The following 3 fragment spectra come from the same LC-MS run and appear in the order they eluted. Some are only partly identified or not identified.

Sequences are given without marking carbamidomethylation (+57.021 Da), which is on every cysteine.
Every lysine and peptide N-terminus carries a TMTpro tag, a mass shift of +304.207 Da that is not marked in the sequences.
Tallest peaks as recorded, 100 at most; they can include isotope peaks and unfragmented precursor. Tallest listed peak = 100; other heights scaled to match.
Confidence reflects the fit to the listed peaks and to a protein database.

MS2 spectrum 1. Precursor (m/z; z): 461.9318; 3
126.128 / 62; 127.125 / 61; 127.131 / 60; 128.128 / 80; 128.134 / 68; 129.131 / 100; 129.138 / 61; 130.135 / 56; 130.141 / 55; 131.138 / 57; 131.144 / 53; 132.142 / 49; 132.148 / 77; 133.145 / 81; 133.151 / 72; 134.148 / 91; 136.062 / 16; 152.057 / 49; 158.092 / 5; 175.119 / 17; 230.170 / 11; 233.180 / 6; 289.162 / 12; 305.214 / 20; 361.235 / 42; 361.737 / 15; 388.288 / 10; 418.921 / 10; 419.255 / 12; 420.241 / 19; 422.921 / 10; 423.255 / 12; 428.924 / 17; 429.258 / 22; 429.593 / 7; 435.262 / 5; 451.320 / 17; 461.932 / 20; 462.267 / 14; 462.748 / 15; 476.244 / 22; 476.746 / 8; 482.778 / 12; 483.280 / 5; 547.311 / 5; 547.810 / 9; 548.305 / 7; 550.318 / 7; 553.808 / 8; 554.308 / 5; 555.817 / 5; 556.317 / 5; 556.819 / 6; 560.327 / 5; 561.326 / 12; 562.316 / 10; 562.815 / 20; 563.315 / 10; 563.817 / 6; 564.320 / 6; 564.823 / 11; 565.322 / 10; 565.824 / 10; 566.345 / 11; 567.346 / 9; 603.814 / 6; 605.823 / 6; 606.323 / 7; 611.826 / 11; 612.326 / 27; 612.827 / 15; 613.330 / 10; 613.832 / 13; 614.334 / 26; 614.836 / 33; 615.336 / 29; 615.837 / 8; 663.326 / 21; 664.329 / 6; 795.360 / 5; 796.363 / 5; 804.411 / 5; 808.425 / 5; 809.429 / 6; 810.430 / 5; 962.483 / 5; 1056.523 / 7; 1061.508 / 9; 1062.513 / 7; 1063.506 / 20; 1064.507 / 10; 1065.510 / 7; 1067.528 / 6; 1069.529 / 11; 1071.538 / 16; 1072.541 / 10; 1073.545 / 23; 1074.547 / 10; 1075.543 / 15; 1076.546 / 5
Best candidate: no confident match
Observed mass: 1382.774 Da

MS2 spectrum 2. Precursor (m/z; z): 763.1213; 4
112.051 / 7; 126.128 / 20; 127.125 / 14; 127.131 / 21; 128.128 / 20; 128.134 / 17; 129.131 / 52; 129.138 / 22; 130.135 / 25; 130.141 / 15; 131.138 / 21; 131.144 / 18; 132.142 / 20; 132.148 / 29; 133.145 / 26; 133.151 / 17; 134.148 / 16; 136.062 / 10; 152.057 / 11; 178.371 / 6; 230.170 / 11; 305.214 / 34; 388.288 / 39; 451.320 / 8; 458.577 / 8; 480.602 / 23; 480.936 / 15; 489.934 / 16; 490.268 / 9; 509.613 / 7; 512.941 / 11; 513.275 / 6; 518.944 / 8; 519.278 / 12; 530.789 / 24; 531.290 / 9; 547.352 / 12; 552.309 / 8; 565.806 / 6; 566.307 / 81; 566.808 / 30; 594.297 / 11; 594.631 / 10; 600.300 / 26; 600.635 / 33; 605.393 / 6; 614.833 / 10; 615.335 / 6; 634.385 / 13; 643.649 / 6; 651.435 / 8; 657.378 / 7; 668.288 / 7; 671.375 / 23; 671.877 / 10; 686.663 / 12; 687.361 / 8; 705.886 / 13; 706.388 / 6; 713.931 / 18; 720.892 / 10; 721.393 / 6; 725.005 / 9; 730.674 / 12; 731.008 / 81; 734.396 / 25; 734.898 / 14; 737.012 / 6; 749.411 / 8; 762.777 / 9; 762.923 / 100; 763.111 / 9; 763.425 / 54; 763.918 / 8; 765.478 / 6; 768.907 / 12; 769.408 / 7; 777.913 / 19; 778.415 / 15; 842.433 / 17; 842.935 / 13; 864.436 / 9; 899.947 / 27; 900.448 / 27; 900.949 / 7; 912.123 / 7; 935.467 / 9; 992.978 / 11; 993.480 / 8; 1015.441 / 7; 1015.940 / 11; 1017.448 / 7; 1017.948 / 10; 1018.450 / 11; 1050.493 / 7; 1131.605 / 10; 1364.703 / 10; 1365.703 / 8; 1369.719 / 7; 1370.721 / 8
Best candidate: none found
Observed mass: 3048.456 Da

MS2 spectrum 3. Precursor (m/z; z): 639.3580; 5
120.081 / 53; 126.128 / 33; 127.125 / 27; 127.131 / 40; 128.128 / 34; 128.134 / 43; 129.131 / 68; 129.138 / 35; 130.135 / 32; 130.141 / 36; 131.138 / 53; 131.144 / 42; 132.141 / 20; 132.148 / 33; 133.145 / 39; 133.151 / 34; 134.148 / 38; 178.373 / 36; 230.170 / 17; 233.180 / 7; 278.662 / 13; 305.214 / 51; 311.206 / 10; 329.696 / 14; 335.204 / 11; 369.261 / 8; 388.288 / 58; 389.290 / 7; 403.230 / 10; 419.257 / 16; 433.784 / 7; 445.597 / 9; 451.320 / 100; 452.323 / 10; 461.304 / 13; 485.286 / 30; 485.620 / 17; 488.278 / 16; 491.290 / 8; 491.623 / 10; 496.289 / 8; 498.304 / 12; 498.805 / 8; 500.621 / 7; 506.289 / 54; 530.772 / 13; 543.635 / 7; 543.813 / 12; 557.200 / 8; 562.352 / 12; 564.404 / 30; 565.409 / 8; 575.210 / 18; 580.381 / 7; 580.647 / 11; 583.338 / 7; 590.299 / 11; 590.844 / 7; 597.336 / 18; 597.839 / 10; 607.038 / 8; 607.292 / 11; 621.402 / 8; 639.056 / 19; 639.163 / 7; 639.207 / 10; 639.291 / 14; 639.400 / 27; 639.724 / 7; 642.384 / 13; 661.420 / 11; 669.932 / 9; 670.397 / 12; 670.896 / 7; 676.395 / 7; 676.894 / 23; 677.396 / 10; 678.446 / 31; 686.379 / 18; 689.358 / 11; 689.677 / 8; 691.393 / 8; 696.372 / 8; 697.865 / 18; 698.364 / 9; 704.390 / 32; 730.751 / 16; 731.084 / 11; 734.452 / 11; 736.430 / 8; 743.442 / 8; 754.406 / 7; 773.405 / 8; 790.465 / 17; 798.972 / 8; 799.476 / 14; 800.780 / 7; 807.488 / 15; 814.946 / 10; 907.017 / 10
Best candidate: unknown
Observed mass: 3191.754 Da

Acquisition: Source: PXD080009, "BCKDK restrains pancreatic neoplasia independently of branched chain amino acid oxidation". Species sampled: Mus musculus. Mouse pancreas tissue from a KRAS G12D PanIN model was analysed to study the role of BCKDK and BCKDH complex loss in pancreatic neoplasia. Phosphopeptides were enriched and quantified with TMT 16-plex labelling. The sample: material: pancreas tissue; extract: phosphopeptide enrichment (Fe-NTA). The proteins underwent trypsin digestion. Spectra were acquired by HCD fragmentation; the instrument was Orbitrap Fusion Lumos.